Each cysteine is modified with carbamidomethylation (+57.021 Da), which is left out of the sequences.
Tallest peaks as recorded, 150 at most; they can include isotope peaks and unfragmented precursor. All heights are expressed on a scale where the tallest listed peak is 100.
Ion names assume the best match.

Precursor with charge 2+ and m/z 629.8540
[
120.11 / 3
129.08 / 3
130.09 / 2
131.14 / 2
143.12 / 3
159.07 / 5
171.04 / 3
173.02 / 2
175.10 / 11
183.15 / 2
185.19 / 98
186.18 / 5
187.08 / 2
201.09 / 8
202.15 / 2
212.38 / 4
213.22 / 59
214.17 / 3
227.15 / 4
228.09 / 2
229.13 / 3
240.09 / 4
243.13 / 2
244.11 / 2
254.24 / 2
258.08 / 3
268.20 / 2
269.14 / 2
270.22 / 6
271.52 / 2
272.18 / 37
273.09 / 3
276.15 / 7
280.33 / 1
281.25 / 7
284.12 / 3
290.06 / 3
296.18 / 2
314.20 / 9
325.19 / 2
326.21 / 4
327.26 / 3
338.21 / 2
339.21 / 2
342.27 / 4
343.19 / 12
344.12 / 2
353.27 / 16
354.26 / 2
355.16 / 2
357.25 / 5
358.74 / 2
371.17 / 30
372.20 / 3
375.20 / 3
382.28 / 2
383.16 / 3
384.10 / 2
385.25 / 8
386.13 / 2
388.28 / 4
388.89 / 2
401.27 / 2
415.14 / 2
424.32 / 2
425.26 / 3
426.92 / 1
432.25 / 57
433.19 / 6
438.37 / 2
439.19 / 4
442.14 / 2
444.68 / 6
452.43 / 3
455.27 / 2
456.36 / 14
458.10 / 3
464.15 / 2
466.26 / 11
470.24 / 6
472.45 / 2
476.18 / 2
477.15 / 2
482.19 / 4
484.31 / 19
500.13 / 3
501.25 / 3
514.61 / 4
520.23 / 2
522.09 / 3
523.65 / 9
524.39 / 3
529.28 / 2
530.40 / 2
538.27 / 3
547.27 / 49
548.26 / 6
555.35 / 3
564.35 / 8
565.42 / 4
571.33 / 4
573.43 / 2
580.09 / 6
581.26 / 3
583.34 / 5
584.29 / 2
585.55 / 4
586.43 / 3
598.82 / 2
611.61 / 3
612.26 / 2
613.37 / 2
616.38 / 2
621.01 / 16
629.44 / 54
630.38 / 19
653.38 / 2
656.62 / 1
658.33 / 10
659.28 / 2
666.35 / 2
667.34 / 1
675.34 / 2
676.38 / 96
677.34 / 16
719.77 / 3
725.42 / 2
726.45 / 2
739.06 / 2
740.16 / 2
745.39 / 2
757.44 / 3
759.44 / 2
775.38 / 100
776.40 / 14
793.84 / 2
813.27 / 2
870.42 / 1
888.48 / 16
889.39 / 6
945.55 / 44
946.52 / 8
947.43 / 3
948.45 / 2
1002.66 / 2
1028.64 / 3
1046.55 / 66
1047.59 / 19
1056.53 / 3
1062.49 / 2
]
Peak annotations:
y(1)	175.10
a(2)	185.19
b(2)	213.22
y(2)	276.15
b(3)-H2O	296.18
b(3)	314.20
a(4)	343.19
b(4)-H2O	353.27
b(4)-H2O 13C	354.26
y(3)-H2O	357.25
b(4)	371.17
b(4) 13C	372.20
y(3)	375.20
y(4)	432.25
y(4) 13C	433.19
a(5)	456.36
b(5)-H2O	466.26
b(5)	484.31
y(10)^2	523.65
y(5)-H2O	529.28
y(5)	547.27
y(5) 13C	548.26
b(6)	583.34
b(6) 13C	584.29
precursor-H2O^2	621.01
y(6)-H2O	658.33
y(6)	676.38
y(6) 13C	677.34
y(7)-H2O	757.44
y(7)	775.38
y(7) 13C	776.40
y(8)	888.48
y(8) 13C	889.39
y(9)	945.55
y(9) 13C	946.52
y(10)	1046.55
y(10) 13C	1047.59
Matches:
1. IVTGLVEN[Deamidated]GVTR: very high, 98%
Modifications: deamidation on N8
Error: +0.5 ppm
Share of listed intensity explained: 67%
Measured neutral mass: 1257.693 Da
Stretches of unproven order: I1-V2

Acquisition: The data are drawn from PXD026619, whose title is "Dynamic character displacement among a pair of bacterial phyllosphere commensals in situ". Organisms in this study: Rhizobium sp. Leaf68 and Sphingomonas sp. Leaf257. Cell pellets lysed in urea with sonication, reduced, alkylated, trypsin digested, C18 desalted; analysed by nanoUPLC on Orbitrap Fusion Tribrid, 3% ACN/0.1% FA resolubilization. Proteins were proteolysed with trypsin. MS instrument: Orbitrap Fusion | fragmentation: HCD. Fragment tolerance: 0.5 m/z.